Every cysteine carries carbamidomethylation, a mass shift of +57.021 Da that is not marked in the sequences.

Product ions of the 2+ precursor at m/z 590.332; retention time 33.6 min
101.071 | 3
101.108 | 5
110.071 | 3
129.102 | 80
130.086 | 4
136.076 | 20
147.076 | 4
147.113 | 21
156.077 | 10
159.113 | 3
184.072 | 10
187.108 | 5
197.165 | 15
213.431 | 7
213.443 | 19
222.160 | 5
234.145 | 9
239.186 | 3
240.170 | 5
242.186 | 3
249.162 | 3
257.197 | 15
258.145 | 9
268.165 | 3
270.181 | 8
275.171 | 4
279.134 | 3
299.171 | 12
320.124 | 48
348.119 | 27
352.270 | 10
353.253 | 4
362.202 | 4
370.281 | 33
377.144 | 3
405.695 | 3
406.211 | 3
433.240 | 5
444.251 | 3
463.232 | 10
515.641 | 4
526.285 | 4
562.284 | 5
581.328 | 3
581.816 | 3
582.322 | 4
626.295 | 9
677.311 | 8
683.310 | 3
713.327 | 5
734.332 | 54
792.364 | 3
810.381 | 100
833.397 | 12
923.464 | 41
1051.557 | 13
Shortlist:
1. KKLPSYGMQK	99%
Mods: none | Theoretical neutral mass: 1178.6482 Da | Backbone bonds with an ion: 9 of 9 | Source protein: ATP-dependent DNA/RNA helicase DHX36 (Dhx36, Q8VHK9) | Precursor neutral mass: 1178.649 Da
Peak assignments:
101.071: imm(Q)
101.108: a1+
129.102: y1-H2O+
130.086: y1-NH3+
136.076: imm(Y)
147.113: y1+
239.186: b2-H2O+
240.170: b2-NH3+
242.186: KL internal
257.197: b2+
258.145: y2-NH3+
275.171: y2+
352.270: b3-H2O+
353.253: b3-NH3+
370.281: b3+
405.695: y7++
406.211: y3+
463.232: y4+
526.285: y9++
581.328: parent-H2O++
581.816: parent-NH3++
626.295: y5+
713.327: y6+
792.364: y7-H2O+
810.381: y7+
923.464: y8+
1051.557: y9+

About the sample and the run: Sample organism: Mus musculus. The protease here was trypsin. These spectra were measured on Q Exactive HF.